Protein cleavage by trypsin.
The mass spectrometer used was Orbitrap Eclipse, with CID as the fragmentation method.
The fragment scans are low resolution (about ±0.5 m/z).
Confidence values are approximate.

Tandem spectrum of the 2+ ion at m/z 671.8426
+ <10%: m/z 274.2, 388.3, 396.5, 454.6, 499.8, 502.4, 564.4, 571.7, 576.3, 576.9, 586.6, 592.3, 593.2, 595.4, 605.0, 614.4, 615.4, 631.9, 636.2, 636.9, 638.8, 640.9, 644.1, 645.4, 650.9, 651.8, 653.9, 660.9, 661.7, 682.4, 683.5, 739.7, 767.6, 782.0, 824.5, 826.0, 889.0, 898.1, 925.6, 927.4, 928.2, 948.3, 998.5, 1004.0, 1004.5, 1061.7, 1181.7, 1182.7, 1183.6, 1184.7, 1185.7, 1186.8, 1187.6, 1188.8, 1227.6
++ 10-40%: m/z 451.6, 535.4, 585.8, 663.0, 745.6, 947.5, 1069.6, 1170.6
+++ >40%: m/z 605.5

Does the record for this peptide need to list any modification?
Yes: a TMTpro tag on the N-terminus and carbamidomethylation on C4.

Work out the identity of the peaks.
274.2  y3
576.3  y6
663.0  precursor-H2O^2
767.6  b3
927.4  b4
998.5  b5
1069.6  b6
1170.6  b7
1227.6  b8

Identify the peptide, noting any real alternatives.
[TMTpro]-YWLC[Carbamidomethyl]AATGP
Reliability: 0.99

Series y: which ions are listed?
y3 and y6.

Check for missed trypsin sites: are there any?
Count: 0.

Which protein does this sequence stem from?
Small ribosomal subunit protein RACK1 (Rack1, P68040), residues 246 to 254.

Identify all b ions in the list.
b3, b4, b5, b6, b7 and b8.